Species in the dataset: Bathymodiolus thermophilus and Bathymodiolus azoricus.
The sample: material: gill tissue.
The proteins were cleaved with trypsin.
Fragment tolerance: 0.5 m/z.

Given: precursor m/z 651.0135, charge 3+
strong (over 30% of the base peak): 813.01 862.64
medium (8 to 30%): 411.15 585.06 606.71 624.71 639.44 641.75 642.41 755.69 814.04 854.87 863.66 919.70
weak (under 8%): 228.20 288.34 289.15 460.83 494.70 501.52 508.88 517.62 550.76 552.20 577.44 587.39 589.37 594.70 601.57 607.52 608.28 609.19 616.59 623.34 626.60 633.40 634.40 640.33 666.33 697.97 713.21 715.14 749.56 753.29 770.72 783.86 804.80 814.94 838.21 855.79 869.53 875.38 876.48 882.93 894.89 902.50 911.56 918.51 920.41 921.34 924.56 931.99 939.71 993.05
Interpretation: LNVN[Deamidated]DLLHISNESNVLR
Reliability: very likely, 85%
Molecular formula: C83H139N25O29
Error: +0.8 ppm
Bonds covered: 10 of 16
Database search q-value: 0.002
Neutral mass: 1950.019 Da
Order not shown by the fragments: S10-V15, L16-R17
Assignments: 228.20: b2, 288.34: y2, 460.83: b8++, 585.06: y10++, 641.75: y11++, 642.41: a6, 697.97: y12++, 755.69: y13++, 813.01: y14++, 862.64: y15++, 918.51: y8, 919.70: y16++, 920.41: b8